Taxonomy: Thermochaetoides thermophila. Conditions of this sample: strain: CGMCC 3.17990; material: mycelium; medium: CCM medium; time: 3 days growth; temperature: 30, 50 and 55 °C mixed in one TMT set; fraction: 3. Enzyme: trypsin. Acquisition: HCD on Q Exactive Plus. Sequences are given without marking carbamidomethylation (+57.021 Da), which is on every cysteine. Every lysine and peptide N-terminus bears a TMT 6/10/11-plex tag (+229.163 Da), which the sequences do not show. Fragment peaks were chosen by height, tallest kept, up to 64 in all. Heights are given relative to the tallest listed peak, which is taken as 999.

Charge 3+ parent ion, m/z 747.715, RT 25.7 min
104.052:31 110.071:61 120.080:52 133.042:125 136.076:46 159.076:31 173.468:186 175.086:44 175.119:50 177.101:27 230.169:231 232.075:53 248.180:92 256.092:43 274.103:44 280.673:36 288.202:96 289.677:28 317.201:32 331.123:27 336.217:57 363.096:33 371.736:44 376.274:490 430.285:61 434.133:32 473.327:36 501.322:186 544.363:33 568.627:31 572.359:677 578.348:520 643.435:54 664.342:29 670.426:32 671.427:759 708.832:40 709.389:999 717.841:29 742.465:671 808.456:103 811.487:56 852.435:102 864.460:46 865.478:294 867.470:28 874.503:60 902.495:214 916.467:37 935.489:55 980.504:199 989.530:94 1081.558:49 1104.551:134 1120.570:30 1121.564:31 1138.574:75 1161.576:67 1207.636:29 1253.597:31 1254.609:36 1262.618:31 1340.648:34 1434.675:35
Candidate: SLAAVACSDGTNGVMW[Oxidation]K
Reliability: very likely, 85%
Other contenders: SLAAVACSDGTNGVM[Oxidation]WK (long shot, 10%)
The peaks do not settle the modification site.
Modified residues: oxidation on W16
Formula: C90[13C]8H159N23[15N]2O30S2
Backbone bonds with an ion: 16 of 16
Protein match: Uncharacterized protein (CTHT_0068470, G0SH28)
Organism: Chaetomium thermophilum
Order not shown by the fragments: none
Peaks accounted for, assuming the first: 104.052 Imm-M | 133.042 Imm-C(cam) | 159.076 internal-GT | 230.169 cleaved tag | 232.075 internal-AC | 256.092 internal-DGT-H2O | 274.103 internal-DGT | 289.677 y(2) 2+ | 317.201 b(1) | 363.096 internal-CSD | 376.274 y(1) | 430.285 b(2) | 434.133 internal-ACSD | 473.327 a(3) | 501.322 b(3) | 544.363 a(4) | 572.359 b(4) | 578.348 y(2) | 643.435 a(5) | 671.427 b(5) | 709.389 y(3) | 742.465 b(6) | 808.456 y(4) | 865.478 y(5) | 874.503 a(7) | 902.495 b(7) | 989.530 b(8) | 1104.551 b(9) | 1120.570 y(8)-NH3 | 1121.564 y(8)-NH3 isotope | 1161.576 b(10) | 1262.618 b(11)